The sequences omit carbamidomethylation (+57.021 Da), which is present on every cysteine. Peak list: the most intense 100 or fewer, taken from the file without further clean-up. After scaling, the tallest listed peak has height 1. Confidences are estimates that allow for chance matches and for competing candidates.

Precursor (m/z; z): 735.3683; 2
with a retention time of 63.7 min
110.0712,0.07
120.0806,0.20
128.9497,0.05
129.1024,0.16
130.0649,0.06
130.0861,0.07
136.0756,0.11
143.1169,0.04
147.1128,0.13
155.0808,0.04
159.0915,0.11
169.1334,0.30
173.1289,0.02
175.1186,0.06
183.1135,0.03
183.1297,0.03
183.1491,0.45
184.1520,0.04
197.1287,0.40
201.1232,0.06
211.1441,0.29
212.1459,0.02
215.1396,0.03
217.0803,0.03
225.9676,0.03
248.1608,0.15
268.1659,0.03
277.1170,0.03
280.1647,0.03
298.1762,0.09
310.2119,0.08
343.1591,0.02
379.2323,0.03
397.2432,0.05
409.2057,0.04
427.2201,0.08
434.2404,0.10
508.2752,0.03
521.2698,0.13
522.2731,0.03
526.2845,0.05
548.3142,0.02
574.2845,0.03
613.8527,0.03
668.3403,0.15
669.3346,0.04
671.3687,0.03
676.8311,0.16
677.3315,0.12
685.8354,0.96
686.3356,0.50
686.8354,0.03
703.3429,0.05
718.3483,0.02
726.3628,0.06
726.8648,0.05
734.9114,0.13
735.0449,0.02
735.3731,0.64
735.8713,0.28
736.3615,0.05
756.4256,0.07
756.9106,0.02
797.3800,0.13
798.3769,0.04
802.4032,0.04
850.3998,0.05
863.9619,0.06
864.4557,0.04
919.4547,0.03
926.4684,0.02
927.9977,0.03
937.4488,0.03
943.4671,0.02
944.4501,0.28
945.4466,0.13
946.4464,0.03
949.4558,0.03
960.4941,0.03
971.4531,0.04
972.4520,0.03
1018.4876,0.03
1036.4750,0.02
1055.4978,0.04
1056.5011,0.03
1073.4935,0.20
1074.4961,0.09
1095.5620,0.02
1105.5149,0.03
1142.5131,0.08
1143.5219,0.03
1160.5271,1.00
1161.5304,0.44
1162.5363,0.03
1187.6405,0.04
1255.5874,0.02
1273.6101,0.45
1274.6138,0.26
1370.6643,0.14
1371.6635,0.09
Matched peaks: 147.1128 is y1; 248.1608 is y2; 434.2404 is y3; 521.2698 is y4; 668.3403 is y5; 797.3800 is y6; 944.4501 is y7; 1073.4935 is y8; 1160.5271 is y9; 1273.6101 is y10; 1370.6643 is y11; 685.8354 is y11(2+); 197.1287 is b2; 310.2119 is b3; 397.2432 is b4; 526.2845 is b5; 802.4032 is b7; 129.1024 is y1-18; 130.0861 is y1-17; 1142.5131 is y9-18; 1255.5874 is y10-18; 676.8311 is y11-18(2+); 379.2323 is b4-18; 508.2752 is b5-18; 1018.4876 is b9-18; 169.1334 is a2; 726.3628 is parent-18(2+); 735.3731 is parent(2+); 173.1289 is int(LS-28); 183.1135 is int(LS-18); 183.1491 is int(PL-28); 201.1232 is int(LS); 211.1441 is int(PL); 217.0803 is int(SE); 277.1170 is int(EF); 280.1647 is int(PLS-18); 298.1762 is int(PLS); 427.2201 is int(PLSE); 574.2845 is int(PLSEF); 120.0806 is F immonium; 159.0915 is W immonium; 184.1520 is int(PL-28) iso1; 212.1459 is int(PL) iso1; 522.2731 is y4 iso1; 677.3315 is y11-18(2+) iso1; 686.3356 is y11(2+) iso1; 686.8354 is y11(2+) iso2; 726.8648 is parent-18(2+) iso1; 735.8713 is parent(2+) iso1; 798.3769 is y6 iso1; 945.4466 is y7 iso1; 946.4464 is y7 iso2; 1074.4961 is y8 iso1; 1143.5219 is y9-18 iso1; 1161.5304 is y9 iso1; 1162.5363 is y9 iso2; 1274.6138 is y10 iso1; 1371.6635 is y11 iso1
Best match: VPLSEFEFSWTK (prob. 99%)
Modified residues: none | Chemical formula: C71H100N14O20 | Theoretical neutral mass: 1468.7238 Da | Mass error: -1.2 ppm | Backbone bonds with an ion: 11 of 11 | Precursor neutral mass: 1468.722 Da

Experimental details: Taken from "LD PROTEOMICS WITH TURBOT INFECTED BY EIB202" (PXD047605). The sample was sourced from Scophthalmus maximus. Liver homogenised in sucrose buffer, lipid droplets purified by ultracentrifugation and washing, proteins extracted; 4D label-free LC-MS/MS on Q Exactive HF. Recorded for this sample: material: liver lipid droplets; time: 48 hours post-injection; treatment: PBS injection (control). Digestion enzyme: trypsin. Acquisition details: instrument Q Exactive HF, fragmentation HCD.